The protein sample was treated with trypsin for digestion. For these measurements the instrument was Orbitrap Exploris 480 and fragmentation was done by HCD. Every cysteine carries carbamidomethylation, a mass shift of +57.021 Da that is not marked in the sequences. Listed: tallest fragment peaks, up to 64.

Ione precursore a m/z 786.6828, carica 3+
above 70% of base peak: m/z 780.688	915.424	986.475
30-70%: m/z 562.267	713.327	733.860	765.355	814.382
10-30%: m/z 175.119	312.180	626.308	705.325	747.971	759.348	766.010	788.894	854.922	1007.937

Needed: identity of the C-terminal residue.
Arginine, symbol R.

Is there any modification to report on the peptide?
Yes - oxidation on M5.

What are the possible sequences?
EDEEM[+15.9949]NKPVFHATTSQGEHR
How sure: 99%

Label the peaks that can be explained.
175.119 y_1, 312.180 y_2, 562.267 y_10²⁺, 626.308 y_5, 713.327 y_6, 733.860 y_13²⁺, 765.355 precursor-CH4SO³⁺, 780.688 precursor-H2O³⁺, 788.894 y_14-H2O²⁺, 814.382 y_7, 854.922 y_15²⁺, 915.424 y_8, 986.475 y_9

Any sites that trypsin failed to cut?
Zero missed sites.

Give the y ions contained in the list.
y1, y2, y5, y6, y7, y8, y9, y10, y13 and y15.

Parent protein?
Vitellogenin (RvY_01073-1, A0A1D1UL42, Ramazzottius varieornatus), residues 1120 to 1139.

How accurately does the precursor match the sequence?
The expected m/z is 786.6854, making the error -3.2 ppm.